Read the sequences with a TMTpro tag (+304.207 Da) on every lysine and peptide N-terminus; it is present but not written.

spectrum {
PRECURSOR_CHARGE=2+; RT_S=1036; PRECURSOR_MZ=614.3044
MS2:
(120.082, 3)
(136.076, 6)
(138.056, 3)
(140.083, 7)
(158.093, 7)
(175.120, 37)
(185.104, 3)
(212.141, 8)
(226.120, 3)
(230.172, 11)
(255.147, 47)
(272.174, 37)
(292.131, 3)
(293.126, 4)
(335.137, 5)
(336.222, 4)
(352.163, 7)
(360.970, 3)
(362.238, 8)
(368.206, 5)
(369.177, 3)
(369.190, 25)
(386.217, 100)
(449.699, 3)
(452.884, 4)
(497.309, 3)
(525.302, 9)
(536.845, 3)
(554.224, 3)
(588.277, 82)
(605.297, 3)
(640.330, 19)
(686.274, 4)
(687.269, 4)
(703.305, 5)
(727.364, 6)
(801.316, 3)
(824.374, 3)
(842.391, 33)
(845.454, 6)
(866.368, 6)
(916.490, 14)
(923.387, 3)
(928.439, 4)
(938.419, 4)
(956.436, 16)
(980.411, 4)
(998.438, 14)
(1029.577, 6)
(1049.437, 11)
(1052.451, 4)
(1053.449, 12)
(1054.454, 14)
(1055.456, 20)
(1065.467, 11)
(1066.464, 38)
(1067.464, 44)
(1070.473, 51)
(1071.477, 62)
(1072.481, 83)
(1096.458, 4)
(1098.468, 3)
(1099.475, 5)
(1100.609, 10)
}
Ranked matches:
* GYDSDNPR (confidence 0.99)
Elemental formula: C45[13C]7H79N13[15N]2O19; Precursor error: +7.3 ppm; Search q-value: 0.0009; Protein match: Methylmalonyl-CoA mutase, mitochondrial (Mmut, P16332); Location: 143-150; Organism: Mus musculus; Order taken from the database: none
Labelled peaks:
- imm(Y), 136.076
- y1-NH3, 158.093
- y1, 175.120
- y2-NH3, 255.147
- y2, 272.174
- b1, 362.238
- y3-H2O, 368.206
- y3-NH3, 369.190
- y3, 386.217
- a2, 497.309
- b2, 525.302
- y5, 588.277
- p-H2O²⁺, 605.297
- b3, 640.330
- y6-NH3, 686.274
- y6, 703.305
- b4, 727.364
- b5-H2O, 824.374
- b5, 842.391
- y7, 866.368
- a6, 928.439
- b6-H2O, 938.419
- b6, 956.436

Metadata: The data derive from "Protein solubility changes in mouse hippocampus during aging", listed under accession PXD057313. Sample species: Mus musculus. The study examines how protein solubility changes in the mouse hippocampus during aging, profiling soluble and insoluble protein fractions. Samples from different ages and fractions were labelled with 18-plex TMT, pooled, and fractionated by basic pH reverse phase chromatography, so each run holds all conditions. Conditions of this sample: run type: fraction series; material: hippocampus; fraction: 14. The proteins were cleaved with trypsin. Fragmentation was carried out by HCD, with Orbitrap Exploris 480 as the instrument.